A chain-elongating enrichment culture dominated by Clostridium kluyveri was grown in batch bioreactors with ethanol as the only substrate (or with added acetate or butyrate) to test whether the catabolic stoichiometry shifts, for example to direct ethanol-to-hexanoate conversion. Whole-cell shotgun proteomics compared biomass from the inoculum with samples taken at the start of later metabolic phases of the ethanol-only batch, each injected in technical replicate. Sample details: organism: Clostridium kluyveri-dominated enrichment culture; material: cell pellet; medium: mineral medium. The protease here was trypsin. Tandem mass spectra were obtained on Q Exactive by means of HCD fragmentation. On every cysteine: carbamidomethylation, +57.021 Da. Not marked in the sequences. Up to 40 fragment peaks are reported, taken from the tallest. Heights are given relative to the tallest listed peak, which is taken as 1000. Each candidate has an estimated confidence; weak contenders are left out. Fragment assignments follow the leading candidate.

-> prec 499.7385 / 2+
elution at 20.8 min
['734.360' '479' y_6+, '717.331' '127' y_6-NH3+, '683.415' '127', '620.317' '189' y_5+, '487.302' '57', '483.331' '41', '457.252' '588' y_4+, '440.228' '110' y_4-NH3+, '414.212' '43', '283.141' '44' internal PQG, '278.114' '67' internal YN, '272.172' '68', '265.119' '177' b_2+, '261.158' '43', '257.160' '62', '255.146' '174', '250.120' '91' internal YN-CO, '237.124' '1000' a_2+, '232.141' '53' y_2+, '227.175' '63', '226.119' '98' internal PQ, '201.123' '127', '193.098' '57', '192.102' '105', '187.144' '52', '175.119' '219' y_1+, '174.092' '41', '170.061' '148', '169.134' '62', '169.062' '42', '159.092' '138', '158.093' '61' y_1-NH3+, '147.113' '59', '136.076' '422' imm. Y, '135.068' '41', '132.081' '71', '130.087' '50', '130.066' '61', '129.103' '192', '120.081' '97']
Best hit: TYNYPQGR (prob. 0.99)
PTMs: none
Molecular formula: C44H63N13O14
Calculated mass: 997.4617 Da
Mass error: +0.7 ppm
Intensity explained: 65%